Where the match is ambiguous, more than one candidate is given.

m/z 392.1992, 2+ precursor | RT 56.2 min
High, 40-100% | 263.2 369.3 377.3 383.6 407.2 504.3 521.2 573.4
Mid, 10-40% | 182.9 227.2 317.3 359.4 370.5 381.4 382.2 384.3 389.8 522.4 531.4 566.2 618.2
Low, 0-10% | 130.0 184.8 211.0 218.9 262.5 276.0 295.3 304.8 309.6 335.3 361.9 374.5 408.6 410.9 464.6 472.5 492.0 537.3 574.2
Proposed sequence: EPPTPDK
Confidence in the match: 85%
Bonds covered: 2 of 6; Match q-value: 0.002; Protein: Protein ERGIC-53 (LMAN1, P49257); Position in protein: 273-279; Order not fixed by the main ion series: E1-P2, P3-T4, P5-K7
Annotated peaks: y(3) 359.4, b(2) 227.2, b(4)-H2O 407.2, b(5)-H2O 504.3, parent-H2O^2 383.6

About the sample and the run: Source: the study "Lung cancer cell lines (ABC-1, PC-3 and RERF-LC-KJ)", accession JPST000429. Sample: Homo sapiens. Sample conditions: strain: ABC-1; material: cells; health: lung adenocarcinoma. Enzyme: trypsin. Spectra were recorded on LTQ Orbitrap using CID fragmentation. Fragments were measured at unit resolution, so match them within 0.5 m/z.